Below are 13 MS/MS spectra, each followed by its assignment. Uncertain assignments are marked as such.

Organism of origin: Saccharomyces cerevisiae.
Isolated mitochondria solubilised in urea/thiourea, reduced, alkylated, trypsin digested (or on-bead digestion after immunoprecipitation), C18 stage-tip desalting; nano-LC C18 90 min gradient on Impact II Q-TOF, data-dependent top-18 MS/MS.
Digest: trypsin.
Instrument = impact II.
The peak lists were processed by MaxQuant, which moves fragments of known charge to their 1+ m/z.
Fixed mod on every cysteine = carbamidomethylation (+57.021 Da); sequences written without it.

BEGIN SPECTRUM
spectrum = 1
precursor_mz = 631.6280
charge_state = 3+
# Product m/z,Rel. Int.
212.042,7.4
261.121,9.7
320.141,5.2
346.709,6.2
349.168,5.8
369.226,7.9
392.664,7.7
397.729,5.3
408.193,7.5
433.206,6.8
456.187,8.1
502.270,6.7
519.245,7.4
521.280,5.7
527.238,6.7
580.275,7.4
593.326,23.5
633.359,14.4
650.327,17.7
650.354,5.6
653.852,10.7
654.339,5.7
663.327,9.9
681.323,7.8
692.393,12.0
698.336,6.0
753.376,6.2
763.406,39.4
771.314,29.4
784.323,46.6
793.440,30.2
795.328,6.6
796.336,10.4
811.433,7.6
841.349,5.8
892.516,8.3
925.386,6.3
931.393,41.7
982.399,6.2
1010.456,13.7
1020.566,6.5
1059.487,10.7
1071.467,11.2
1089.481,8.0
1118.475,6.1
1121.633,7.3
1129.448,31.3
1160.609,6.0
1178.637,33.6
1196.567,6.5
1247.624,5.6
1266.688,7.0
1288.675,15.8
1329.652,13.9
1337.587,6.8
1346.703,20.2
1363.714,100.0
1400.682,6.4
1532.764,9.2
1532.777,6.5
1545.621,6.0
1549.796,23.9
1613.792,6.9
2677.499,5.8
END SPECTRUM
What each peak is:
433.206,y3 +EER
580.275,y4 +F
681.323,y5 +T
796.336,y6 +D
925.386,y7 +E
982.399,y8 +G
1196.567,y10 +LT
527.238,b5
349.168,b7++ +IG
Proposed peptide: FGHNAIGLTGEDTFEER (high)
Modifications: none
Chemical formula: C82H121N23O29
Monoisotopic mass: 1891.8701 Da
Cleavages seen: 8 of 16
Protein match: ATP-dependent RNA helicase MRH4, mitochondrial (MRH4, P53166)
Neutral mass: 1891.862 Da
Order not fixed by the main ion series: F1-A5, I6-G7, L8-T9, E15-R17

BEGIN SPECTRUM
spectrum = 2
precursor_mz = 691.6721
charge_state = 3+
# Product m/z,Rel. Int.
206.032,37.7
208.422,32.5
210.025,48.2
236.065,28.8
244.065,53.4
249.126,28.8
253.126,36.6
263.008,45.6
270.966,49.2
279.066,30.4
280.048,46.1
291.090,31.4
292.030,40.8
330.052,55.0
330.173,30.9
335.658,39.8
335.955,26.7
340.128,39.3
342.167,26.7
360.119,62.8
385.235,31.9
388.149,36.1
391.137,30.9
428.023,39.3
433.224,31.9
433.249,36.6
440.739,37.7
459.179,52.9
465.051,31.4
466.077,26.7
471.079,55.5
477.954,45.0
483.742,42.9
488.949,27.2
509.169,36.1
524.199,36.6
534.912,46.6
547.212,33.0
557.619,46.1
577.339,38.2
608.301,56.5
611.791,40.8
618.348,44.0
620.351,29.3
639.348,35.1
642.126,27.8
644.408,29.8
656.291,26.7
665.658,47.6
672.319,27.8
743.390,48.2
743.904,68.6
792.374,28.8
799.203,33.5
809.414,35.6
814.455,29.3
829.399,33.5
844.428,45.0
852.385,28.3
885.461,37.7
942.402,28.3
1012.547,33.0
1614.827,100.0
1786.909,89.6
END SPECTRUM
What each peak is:
618.348,y5
743.390,y12++
1614.827,y13 +E
1786.909,y15 +TA
388.149,b4
459.179,b5 +A
792.374,b14++
885.461,y15-NH3++
Proposed peptide: DGNTAEYSLLDYIKDVEK (high)
Modifications: none
Chemical formula: C91H141N21O34
Monoisotopic mass: 2071.9950 Da
Cleavages seen: 6 of 17
Protein match: DNA polymerase gamma (MIP1, P15801)
Neutral mass: 2071.994 Da
Order not fixed by the main ion series: D1-N3, Y7-I13, D15-K18

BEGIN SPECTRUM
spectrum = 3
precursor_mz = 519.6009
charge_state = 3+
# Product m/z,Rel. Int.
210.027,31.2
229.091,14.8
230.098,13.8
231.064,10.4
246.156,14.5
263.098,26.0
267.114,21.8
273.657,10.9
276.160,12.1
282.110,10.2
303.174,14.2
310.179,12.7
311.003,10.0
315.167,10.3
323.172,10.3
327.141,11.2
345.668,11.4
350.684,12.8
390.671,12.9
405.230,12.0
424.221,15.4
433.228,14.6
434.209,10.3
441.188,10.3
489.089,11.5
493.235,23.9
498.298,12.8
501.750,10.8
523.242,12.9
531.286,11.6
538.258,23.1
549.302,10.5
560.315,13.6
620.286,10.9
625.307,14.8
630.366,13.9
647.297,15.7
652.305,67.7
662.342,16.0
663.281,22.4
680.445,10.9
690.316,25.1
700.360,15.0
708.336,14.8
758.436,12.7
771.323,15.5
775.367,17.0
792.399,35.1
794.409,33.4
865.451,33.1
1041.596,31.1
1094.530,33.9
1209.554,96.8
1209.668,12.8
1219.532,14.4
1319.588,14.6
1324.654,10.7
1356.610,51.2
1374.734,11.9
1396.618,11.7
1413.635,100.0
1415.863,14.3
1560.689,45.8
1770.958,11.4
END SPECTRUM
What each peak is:
310.179,y2 +YK
424.221,y3 +N
538.258,y4 +N
652.305,y5 +N
792.399,b6
775.367,b6-NH3
501.750,b8-NH3++
Proposed peptide: KYLWSNINNNYK (high)
Modifications: none
Chemical formula: C72H105N19O20
Monoisotopic mass: 1555.7783 Da
Cleavages seen: 5 of 11
Protein match: Small ribosomal subunit protein uS3m (VAR1, P02381)
Neutral mass: 1555.781 Da
Order not fixed by the main ion series: K1-N6, Y11-K12

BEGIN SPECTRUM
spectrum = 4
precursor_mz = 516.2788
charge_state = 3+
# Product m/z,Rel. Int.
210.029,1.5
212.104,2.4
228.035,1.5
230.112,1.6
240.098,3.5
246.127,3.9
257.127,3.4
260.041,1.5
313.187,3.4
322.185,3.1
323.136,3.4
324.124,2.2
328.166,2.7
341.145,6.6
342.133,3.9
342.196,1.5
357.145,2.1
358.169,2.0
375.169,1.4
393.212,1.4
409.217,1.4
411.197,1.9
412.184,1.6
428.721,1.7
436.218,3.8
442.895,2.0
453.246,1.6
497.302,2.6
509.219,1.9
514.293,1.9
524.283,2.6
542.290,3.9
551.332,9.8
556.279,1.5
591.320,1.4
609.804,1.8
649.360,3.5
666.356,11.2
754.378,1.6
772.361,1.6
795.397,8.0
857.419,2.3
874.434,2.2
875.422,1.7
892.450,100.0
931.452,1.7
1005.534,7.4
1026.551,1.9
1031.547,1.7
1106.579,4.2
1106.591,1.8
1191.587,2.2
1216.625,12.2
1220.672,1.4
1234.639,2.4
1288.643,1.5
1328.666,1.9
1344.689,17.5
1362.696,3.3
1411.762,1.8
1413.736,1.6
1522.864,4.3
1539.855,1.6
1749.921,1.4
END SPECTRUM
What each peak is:
322.185,y2 +FR
551.332,y4 +TK
666.356,y5 +D
795.397,y6 +E
892.450,y7 +P
1005.534,y8 +I
1106.579,y9 +T
1234.639,y10 +Q
1362.696,y11 +Q
313.187,b3 +LAQ
542.290,b5 +QT
874.434,y7-H2O
875.422,y7-NH3
1216.625,y10-H2O
1344.689,y11-H2O
524.283,b5-H2O
212.104,int QT-H2O
230.112,int QT
358.169,int QQT
Proposed peptide: LAQQTIPEDTKFR (very high)
Modifications: none
Chemical formula: C68H111N19O22
Monoisotopic mass: 1545.8151 Da
Cleavages seen: 9 of 12
Protein match: Small ribosomal subunit protein uS5m (MRPS5, P33759)
Neutral mass: 1545.815 Da
Order not fixed by the main ion series: L1-A2, T10-K11, F12-R13

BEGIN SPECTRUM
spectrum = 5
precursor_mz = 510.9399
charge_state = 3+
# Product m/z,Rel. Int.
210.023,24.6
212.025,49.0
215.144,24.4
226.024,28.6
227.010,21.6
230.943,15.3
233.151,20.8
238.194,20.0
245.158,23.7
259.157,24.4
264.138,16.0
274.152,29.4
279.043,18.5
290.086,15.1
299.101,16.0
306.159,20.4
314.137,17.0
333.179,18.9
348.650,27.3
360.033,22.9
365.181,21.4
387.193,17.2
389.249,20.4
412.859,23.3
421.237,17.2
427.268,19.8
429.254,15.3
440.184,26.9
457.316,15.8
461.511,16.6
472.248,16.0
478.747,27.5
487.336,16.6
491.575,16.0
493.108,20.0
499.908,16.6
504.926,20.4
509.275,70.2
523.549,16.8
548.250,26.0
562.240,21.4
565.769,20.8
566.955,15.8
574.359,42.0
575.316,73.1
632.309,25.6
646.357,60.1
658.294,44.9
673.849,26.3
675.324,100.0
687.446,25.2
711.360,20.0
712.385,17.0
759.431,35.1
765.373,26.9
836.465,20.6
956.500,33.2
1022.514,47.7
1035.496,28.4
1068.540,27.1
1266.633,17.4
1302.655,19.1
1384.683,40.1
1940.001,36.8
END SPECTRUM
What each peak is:
575.316,y5
646.357,y6 +A
759.431,y7 +I
562.240,b4
675.324,b5 +L
956.500,b8 +PIA
478.747,b8++
658.294,b5-NH3
Proposed peptide: FHYNLPIALEASR (high)
Modifications: none
Chemical formula: C71H107N19O19
Monoisotopic mass: 1529.7991 Da
Cleavages seen: 5 of 12
Protein match: Large ribosomal subunit protein uL15m (MRPL10, P36520)
Neutral mass: 1529.798 Da
Order not fixed by the main ion series: F1-N4, L9-R13

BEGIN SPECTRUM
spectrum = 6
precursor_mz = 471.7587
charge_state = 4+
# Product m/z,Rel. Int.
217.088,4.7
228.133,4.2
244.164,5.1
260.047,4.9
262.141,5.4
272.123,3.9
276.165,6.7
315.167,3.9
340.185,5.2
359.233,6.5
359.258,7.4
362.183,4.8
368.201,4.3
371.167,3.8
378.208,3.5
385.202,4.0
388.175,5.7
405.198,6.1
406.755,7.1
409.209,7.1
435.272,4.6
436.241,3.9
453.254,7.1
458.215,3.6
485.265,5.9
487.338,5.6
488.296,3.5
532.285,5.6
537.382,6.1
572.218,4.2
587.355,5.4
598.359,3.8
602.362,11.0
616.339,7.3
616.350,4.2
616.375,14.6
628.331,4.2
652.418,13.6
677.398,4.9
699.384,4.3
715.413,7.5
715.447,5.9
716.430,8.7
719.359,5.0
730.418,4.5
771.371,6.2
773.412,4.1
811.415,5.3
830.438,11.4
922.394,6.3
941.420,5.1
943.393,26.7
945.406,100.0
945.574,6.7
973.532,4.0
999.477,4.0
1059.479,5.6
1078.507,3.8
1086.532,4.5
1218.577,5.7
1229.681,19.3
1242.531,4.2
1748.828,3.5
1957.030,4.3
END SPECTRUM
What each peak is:
487.338,y4
616.375,y5 +E
715.447,y6 +V
973.532,y8 +EE
228.133,b2 +LN
485.265,b4 +KE
598.359,b5 +I
677.398,b6-H2O
Proposed peptide: LNKEIPTDEEVEAIRK (high)
Modifications: none
Chemical formula: C81H138N22O29
Monoisotopic mass: 1883.0000 Da
Cleavages seen: 7 of 15
Protein match: Mitochondrial inner membrane m-AAA protease component YTA12 (YTA12, P40341)
Neutral mass: 1883.006 Da
Order not fixed by the main ion series: L1-N2, K3-E4, P6-D8, A13-K16

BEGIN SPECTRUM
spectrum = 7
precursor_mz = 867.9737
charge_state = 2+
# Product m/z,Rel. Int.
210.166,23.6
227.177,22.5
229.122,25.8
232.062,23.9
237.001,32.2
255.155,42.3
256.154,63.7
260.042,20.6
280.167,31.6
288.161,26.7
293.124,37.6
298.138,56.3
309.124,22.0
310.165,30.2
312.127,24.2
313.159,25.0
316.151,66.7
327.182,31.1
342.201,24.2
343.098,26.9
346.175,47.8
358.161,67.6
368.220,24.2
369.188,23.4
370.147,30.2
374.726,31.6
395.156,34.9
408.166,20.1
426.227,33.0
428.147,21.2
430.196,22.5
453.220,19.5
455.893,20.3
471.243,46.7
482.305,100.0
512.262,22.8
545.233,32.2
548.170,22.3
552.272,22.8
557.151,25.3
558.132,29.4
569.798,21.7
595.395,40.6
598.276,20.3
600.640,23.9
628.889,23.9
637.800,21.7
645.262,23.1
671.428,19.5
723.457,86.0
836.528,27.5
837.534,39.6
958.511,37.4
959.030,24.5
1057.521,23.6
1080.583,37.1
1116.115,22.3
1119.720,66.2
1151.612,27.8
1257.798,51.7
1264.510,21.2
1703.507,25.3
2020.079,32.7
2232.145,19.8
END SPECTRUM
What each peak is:
1080.583,y9
1151.612,y10 +A
227.177,b2 +LL
342.201,b3 +D
471.243,b4 +E
Proposed peptide: LLDEIAANVVYYVPR (high)
Modifications: none
Chemical formula: C81H127N19O23
Monoisotopic mass: 1733.9352 Da
Cleavages seen: 5 of 14
Protein match: Peroxisomal biogenesis factor 8 (PEX8, P53248)
Neutral mass: 1733.933 Da
Order not fixed by the main ion series: A7-R15

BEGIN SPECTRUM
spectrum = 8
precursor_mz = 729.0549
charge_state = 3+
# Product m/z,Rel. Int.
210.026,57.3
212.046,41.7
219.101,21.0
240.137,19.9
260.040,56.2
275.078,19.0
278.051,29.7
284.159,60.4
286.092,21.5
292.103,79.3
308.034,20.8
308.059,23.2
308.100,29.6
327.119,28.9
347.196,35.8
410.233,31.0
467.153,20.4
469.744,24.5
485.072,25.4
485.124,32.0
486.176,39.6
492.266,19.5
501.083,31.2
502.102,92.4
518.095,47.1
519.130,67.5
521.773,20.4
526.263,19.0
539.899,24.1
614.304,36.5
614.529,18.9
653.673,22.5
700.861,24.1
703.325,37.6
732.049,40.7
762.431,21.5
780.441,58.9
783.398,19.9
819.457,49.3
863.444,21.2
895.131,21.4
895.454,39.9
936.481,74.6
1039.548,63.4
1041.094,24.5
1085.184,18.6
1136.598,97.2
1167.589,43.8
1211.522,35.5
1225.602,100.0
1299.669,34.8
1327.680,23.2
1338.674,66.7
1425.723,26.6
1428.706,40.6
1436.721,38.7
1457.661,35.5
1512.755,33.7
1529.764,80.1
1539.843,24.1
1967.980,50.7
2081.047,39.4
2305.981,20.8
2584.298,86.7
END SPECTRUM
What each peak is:
526.263,y4
936.481,y8
1136.598,b10
1967.980,y17-NH3
700.861,b13-NH3++
1529.764,b14-NH3
Proposed peptide: LSRPLPDDEIIPAELYSTR (low)
Neutral mass: 2184.143 Da

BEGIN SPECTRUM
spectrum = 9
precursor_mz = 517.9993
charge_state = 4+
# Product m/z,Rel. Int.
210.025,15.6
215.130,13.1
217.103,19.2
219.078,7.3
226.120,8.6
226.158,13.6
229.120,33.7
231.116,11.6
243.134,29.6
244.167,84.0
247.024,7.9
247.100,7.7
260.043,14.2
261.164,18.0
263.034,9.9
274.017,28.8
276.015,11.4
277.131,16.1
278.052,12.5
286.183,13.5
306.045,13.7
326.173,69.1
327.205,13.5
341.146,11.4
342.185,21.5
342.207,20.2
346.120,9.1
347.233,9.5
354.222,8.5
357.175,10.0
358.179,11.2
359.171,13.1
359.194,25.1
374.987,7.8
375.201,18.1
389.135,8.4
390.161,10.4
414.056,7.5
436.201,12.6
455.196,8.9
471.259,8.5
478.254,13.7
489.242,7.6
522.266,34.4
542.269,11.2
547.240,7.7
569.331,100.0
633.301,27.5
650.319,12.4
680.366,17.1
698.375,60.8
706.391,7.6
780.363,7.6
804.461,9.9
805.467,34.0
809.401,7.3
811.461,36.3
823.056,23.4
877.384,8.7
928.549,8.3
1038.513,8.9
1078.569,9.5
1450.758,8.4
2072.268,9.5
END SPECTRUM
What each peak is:
375.201,y3 +NNK
522.266,y4 +F
650.319,y5 +Q
633.301,y5-NH3
780.363,y6-NH3
Proposed peptide: AEINNPEVQYNFQFNNK (low)
Neutral mass: 2067.968 Da

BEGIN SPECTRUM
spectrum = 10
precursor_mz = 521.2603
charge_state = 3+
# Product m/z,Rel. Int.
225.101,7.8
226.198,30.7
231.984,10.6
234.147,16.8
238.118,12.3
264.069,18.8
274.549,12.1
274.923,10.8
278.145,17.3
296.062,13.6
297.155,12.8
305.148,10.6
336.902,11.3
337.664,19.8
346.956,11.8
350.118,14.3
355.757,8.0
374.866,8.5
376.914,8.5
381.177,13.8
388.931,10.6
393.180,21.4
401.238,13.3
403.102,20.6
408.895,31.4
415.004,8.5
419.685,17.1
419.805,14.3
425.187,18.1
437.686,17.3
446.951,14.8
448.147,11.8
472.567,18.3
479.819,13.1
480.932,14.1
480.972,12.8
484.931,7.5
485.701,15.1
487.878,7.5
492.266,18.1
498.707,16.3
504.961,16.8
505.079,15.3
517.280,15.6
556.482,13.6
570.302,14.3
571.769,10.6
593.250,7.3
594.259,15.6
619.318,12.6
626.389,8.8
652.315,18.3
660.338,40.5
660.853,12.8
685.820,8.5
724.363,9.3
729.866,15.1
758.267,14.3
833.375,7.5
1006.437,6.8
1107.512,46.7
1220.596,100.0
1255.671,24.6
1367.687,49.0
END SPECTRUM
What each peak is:
234.147,y2 +SK
381.177,y3 +M[+15.9949]
593.250,y5 +PD
1107.512,y9
1220.596,y10 +I
660.338,y11++ +V
724.363,y12++ +Q
1255.671,y11-CH4SO
225.101,b2-H2O
Proposed peptide: NQVITRQEPDM[+15.9949]SK (very high)
Modifications: oxidation on M11
Chemical formula: C63H108N20O24S
Monoisotopic mass: 1560.7566 Da
Cleavages seen: 7 of 12
Protein match: Putative mitochondrial translation system component PET127 (PET127, P32606)
Neutral mass: 1560.759 Da
Order not fixed by the main ion series: T5-E8, P9-D10, S12-K13

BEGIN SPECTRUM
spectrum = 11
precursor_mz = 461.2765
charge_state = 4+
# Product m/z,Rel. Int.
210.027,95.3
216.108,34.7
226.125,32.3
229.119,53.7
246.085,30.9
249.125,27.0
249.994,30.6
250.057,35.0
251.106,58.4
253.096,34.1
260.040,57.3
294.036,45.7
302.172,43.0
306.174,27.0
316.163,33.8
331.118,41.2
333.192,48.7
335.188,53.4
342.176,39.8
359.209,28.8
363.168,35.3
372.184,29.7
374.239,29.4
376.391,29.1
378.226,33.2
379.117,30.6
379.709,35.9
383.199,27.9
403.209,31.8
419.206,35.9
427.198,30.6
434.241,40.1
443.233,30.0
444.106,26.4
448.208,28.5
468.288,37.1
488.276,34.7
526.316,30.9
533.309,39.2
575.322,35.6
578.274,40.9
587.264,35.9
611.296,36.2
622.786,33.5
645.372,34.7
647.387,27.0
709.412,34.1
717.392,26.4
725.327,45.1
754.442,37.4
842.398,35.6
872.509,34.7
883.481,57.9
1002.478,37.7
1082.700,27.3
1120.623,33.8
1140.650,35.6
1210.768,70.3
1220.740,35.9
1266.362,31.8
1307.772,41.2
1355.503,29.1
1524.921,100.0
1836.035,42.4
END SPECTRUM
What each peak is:
374.239,y3 +NLK
1082.700,y9
1210.768,y11 +GA
1524.921,y14 +TNV
754.442,y14-NH3++
Proposed peptide: IGFTNVGAKPLKELNLK (high)
Modifications: none
Chemical formula: C85H144N22O23
Monoisotopic mass: 1841.0775 Da
Cleavages seen: 4 of 16
Protein match: Large ribosomal subunit protein uL15m (MRPL10, P36520)
Neutral mass: 1841.077 Da
Order not fixed by the main ion series: I1-F3, T4-V6, G7-A8, K9-L14, N15-K17

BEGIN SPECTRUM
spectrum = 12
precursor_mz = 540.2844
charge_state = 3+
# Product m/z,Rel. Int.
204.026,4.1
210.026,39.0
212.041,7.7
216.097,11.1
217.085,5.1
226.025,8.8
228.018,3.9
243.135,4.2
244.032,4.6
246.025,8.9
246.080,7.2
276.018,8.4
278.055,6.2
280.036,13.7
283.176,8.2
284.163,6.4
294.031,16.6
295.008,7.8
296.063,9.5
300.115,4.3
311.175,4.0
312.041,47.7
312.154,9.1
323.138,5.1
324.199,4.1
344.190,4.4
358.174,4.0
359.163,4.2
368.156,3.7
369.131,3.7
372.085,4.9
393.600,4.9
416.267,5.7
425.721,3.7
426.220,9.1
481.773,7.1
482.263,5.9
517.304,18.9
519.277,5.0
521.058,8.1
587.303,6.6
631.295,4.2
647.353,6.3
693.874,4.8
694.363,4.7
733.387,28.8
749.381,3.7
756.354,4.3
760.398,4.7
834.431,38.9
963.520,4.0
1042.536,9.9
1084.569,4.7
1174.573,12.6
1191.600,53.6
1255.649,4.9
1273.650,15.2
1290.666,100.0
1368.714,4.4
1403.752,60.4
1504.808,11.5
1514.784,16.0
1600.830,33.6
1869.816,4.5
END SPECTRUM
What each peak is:
416.267,y3 +LQR
517.304,y4 +T
733.387,y6 +SE
834.431,y7 +T
481.773,y8++ +K
1191.600,y10 +DN
1290.666,y11 +V
1403.752,y12 +L
1504.808,y13 +T
216.097,b2 +NT
1174.573,y10-NH3
587.303,y10-H2O++
1273.650,y11-NH3
693.874,y12-NH3++
311.175,b3-H2O
312.154,b3-NH3
358.174,int DNK
Proposed peptide: NTLVDNKTSETLQR (very high)
Modifications: none
Chemical formula: C66H115N21O26
Monoisotopic mass: 1617.8322 Da
Cleavages seen: 9 of 13
Protein match: Protein PET20, mitochondrial (PET20, Q99373)
Neutral mass: 1617.831 Da
Order not fixed by the main ion series: D5-N6, S9-E10, L12-R14

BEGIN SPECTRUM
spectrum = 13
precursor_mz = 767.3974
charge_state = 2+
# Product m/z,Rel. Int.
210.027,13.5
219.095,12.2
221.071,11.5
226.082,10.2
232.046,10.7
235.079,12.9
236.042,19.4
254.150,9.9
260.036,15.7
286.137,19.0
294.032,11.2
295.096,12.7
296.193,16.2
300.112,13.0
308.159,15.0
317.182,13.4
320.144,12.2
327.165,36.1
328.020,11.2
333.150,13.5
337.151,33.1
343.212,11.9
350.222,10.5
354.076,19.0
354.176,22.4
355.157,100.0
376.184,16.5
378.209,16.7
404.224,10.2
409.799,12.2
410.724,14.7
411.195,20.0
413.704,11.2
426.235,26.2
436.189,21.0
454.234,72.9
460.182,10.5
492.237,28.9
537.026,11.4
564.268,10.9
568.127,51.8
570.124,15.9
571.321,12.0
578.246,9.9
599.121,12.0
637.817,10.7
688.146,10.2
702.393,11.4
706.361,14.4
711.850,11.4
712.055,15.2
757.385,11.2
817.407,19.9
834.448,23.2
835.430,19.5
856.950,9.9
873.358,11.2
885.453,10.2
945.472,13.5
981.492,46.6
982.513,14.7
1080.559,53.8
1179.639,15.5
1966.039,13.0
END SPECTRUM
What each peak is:
492.237,y4
706.361,y6 +TI
834.448,y7 +Q
981.492,y8 +F
1080.559,y9 +V
1179.639,y10 +V
355.157,b4
454.234,b5 +V
817.407,y7-NH3
337.151,b4-H2O
327.165,a4
Proposed peptide: [-17.0265]-QGSVVVFQTIDTTR (high)
Modifications: cyclisation to pyroglutamate on the N-terminus
Chemical formula: C67H108N18O23
Monoisotopic mass: 1532.7835 Da
Cleavages seen: 6 of 13
Protein match: Peroxisomal hydratase-dehydrogenase-epimerase (FOX2, Q02207)
Neutral mass: 1532.780 Da
Order not fixed by the main ion series: Q1-V4, T9-I10, D11-R14